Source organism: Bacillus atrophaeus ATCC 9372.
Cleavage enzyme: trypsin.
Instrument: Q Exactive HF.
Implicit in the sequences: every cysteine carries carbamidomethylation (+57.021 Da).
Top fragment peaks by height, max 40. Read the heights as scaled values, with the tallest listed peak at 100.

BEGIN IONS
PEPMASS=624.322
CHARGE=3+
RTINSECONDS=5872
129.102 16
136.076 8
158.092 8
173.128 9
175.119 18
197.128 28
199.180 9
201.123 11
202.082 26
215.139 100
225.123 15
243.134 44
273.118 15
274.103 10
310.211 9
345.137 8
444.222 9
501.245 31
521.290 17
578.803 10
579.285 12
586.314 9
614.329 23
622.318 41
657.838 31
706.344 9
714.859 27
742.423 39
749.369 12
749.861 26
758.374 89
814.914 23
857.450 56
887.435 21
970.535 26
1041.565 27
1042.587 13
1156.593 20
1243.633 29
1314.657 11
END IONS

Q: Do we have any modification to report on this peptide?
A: None.

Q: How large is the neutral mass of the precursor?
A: Mass (neutral) 1869.944 Da, computed as (m/z − 1.00728) × 3.

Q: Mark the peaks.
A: 136.08 (Imm-Y) | 158.09 (y1-NH3) | 173.13 (int. IS-CO) | 175.12 (y1) | 201.12 (int. IS) | 202.08 (int. SN) | 215.14 (a2) | 225.12 (b2-H2O) | 243.13 (b2) | 273.12 (int. SNA) | 274.10 (int. ASD) | 345.14 (int. ASDA) | 501.25 (y3) | 521.29 (y8(2+)) | 578.80 (y9(2+)) | 614.33 (y4) | 622.32 (y10(2+)) | 657.84 (y11(2+)) | 706.34 (y12-NH3(2+)) | 714.86 (y12(2+)) | 742.42 (y5) | 749.37 (y13-H2O(2+)) | 749.86 (y13-NH3(2+)) | 758.37 (y13(2+)) | 814.91 (y14(2+)) | 857.45 (y6) | 970.54 (y7) | 1041.57 (y8) | 1156.59 (y9) | 1243.63 (y10) | 1314.66 (y11)

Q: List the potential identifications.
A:
  ELISNASDAIDKIYYR 99%

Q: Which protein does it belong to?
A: Chaperone protein HtpG (htpG, A0ABN3ZK14), residues 31 to 46.

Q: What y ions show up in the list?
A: y1, y3, y4, y5, y6, y7, y8, y9, y10, y11, y12, y13 and y14.